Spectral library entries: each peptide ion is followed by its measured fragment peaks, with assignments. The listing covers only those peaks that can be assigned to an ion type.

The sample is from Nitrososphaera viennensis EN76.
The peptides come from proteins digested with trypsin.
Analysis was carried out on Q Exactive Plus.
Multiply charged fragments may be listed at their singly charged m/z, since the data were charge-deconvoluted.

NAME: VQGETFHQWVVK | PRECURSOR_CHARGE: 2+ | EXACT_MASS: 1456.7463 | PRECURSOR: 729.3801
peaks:
[110.072, 203][imm(H)] [129.103, 439][y1-H2O] [130.087, 367][y1-NH3] [147.113, 593][y1] [159.092, 49][imm(W)]
[186.087, 51][int(QG)] [200.140, 36][a2] [211.107, 409][b2-NH3] [228.135, 999][b2] [246.181, 655][y2]
[285.156, 141][b3] [315.130, 34][int(QGE)] [345.249, 85][y3] [514.240, 36][int(TFHQ)] [531.330, 154][y4]
[551.273, 35][int(HQWV)] [659.385, 225][y5] [796.441, 268][y6] [799.371, 82][b7] [927.445, 60][b8]
[943.509, 163][y7] [1044.552, 227][y8] [1096.491, 40][b9-NH3] [1113.503, 113][b9] [1212.579, 247][b10]
[1230.626, 867][y10] [1311.632, 45][b11] [1340.669, 223][y11-H2O] [1341.645, 52][y11-NH3]
Confidence: 0.99

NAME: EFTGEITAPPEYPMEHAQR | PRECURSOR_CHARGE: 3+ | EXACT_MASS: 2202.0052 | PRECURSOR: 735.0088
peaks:
[159.077, 32][int(TG)] [169.097, 19][int(AP)] [175.119, 31][y1] [187.071, 51][int(GE)] [195.114, 11][int(PP)]
[227.103, 64][int(PE)] [249.123, 163][a2] [259.109, 22][b2-H2O] [277.118, 50][b2] [288.119, 106][int(TGE)]
[324.155, 39][int(PPE)] [360.155, 60][b3-H2O] [378.163, 15][b3] [390.165, 27][int(PEY)] [401.203, 33][int(TGEI)]
[417.175, 42][b4-H2O] [434.709, 15][y7 2+] [487.218, 61][int(PPEY)] [511.270, 43][y4] [516.242, 49][y8 2+]
[546.217, 35][b5-H2O] [564.230, 13][b5] [771.355, 15][y6] [811.392, 12][y14-H2O 2+] [868.410, 273][y7]
[1031.474, 78][y8] [1160.506, 30][y9] [1257.571, 273][y10] [1354.621, 999][y11]
Confidence: 0.99

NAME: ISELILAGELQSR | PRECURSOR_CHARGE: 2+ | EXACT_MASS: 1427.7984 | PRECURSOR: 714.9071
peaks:
[102.056, 38][imm(E)] [173.129, 47][a2] [175.120, 49][y1] [183.112, 54][b2-H2O] [199.182, 38][int(LI-CO)]
[201.123, 214][b2] [217.081, 47][int(SE)] [227.176, 70][int(LI)] [243.133, 44][int(EL)] [312.155, 351][b3-H2O]
[330.165, 751][b3] [390.210, 42][y3] [415.256, 211][a4] [425.241, 90][b4-H2O] [443.250, 568][b4]
[503.293, 114][y4] [538.326, 39][b5-H2O] [556.336, 59][b5] [689.357, 765][y6] [760.397, 809][y7]
[873.479, 999][y8] [986.565, 400][y9] [1315.711, 58][y12]
Confidence: 0.99

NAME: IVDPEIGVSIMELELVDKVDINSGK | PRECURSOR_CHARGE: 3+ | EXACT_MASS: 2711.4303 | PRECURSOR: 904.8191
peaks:
[199.108, 201][int(PE-CO)] [204.136, 88][y2] [213.087, 76][int(DP)] [213.160, 659][b2] [215.105, 58][int(VD)]
[227.103, 597][int(PE)] [291.168, 72][y3] [328.188, 259][b3] [340.187, 280][int(PEI)] [342.129, 999][int(DPE)]
[518.289, 78][y5] [633.321, 177][y6] [732.396, 127][y7] [975.514, 380][y9] [1074.569, 188][y10]
[1187.671, 221][y11] [1193.151, 97][y22 2+] [1316.696, 180][y12] [1558.842, 297][y14] [1689.884, 221][y15]
[2046.082, 684][y19] [2159.179, 497][y20]
Confidence: 0.99

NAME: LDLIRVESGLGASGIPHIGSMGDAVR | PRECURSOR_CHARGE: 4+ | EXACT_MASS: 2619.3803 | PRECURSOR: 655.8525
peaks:
[201.124, 76][a2] [207.124, 18][int(PH-CO)] [229.119, 100][b2] [235.119, 255][int(PH)] [273.118, 26][int(GASG)]
[342.203, 15][b3] [345.224, 71][y3] [348.203, 22][int(IPH)] [517.272, 10][y5] [577.337, 17][b11 2+]
[611.387, 53][b5] [735.343, 21][y7] [792.366, 374][y8] [839.500, 47][b7] [905.450, 238][y9]
[926.532, 19][b8] [983.552, 411][b9] [1042.506, 73][y10] [1068.645, 50][a10] [1096.638, 70][b10]
[1139.562, 999][y11] [1153.658, 57][b11] [1368.761, 17][b14] [1396.702, 121][y14] [1524.758, 148][y16]
Confidence: 0.99